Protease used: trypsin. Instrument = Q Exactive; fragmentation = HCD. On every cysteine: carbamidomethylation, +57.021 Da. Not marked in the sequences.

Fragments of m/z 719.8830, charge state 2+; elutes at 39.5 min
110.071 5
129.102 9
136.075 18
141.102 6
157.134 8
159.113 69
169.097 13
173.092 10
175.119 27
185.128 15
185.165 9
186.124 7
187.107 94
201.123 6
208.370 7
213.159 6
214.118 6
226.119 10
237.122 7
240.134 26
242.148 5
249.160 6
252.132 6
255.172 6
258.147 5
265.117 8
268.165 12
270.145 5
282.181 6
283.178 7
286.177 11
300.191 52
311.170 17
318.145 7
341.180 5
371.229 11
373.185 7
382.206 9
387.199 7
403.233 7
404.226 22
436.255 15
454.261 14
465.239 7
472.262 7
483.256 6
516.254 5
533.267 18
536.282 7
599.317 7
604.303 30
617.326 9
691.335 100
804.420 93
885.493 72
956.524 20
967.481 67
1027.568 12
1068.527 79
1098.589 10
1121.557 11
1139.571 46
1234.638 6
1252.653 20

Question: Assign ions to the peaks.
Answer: y1 175.119, y3 404.226, y4 533.267, y5 604.303, y6 691.335, y7 804.420, y8 967.481, y9 1068.527, y10 1139.571, y11 1252.653, b2 187.107, b3 300.191, b4 371.229, y3-17 387.199, y10-18 1121.557, y11-18 1234.638, b2-18 169.097, b3-18 282.181, b5-18 454.261, b6-18 617.326, a2 159.113, internal LA-28 157.134, internal AT 173.092, internal LA 185.128, internal VL-28 185.165, internal IS 201.123, internal VL 213.159, internal TY-28 237.122, internal TY 265.117, internal LAT-18 268.165, internal LAT 286.177, Imm-Y 136.075

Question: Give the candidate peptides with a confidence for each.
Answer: SVLATYISAETQR (99%)